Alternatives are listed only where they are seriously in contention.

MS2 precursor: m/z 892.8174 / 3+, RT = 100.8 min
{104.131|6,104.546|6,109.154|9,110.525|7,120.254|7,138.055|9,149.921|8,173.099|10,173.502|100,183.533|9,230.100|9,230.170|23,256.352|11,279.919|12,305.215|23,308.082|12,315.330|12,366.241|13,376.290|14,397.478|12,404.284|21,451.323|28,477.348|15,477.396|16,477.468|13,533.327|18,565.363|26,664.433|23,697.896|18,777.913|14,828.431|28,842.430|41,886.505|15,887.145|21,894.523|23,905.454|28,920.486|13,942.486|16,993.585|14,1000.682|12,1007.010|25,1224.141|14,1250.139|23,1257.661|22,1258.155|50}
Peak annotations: 305.215: tag ion, 376.290: a1, 404.284: b1, 451.323: y1, 533.327: b2, 565.363: y2, 664.433: y3, 697.896: b7²⁺, 777.913: b8²⁺, 842.430: b9²⁺, 886.505: y10²⁺, 887.145: p-NH3³⁺, 894.523: y5, 905.454: b5, 942.486: b11²⁺, 993.585: y6, 1007.010: b12²⁺
Matches:
1) [+304.2071]-VENEEGK[+304.2071]C[+57.0215]EVTEVNK[+304.2071] | 0.99
Modified residues: a TMTpro tag on the N-terminus, a TMTpro tag on K7, carbamidomethylation on C8 and a TMTpro tag on K15
Calculated mass: 2675.4258 Da
Mass error: +1.7 ppm
Explained intensity: 43%
Bonds covered: 11 of 14
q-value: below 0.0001
Protein match: Activator of 90 kDa heat shock protein ATPase homolog 1 (Ahsa1, Q8BK64)
Residues: 49-63
Protein's organism: Mus musculus
Precursor neutral mass: 2675.430 Da
Stretches of unproven order: N3-E5, G6-K7

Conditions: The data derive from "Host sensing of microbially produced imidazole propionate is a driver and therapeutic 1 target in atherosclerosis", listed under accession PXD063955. Derived from Mus musculus. Proteins were subjected to digestion with trypsin. Recorded with HCD fragmentation (instrument: Orbitrap Fusion).